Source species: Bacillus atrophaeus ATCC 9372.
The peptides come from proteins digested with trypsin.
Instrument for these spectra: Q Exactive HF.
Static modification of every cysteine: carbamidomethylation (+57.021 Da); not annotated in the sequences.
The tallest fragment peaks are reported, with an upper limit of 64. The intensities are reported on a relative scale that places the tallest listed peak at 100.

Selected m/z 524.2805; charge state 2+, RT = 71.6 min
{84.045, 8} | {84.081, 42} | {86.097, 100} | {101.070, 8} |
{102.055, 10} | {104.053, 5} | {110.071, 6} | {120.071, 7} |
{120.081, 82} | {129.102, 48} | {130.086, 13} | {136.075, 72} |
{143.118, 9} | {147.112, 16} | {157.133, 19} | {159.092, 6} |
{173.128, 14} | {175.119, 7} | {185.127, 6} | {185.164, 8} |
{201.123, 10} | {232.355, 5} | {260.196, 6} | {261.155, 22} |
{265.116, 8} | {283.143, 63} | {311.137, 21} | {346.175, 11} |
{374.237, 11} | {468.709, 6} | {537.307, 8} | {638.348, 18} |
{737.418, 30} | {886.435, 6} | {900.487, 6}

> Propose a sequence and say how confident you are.
FYVTYINK
Assignment confidence: near certain, 99%

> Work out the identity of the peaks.
- 84.081: immonium K-NH3
- 86.097: immonium L/I
- 120.081: immonium F
- 129.102: y(1)-H2O+
- 130.086: y(1)-NH3+
- 136.075: immonium Y
- 147.112: y(1)+
- 173.128: int. VT-CO
- 201.123: int. VT
- 261.155: y(2)+
- 265.116: int. TY
- 283.143: a(2)+
- 311.137: b(2)+
- 374.237: y(3)+
- 537.307: y(4)+
- 638.348: y(5)+
- 737.418: y(6)+
- 900.487: y(7)+

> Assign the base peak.
The peak at m/z 86.097 is the ion immonium L/I, which here means the immonium ion of leucine or isoleucine.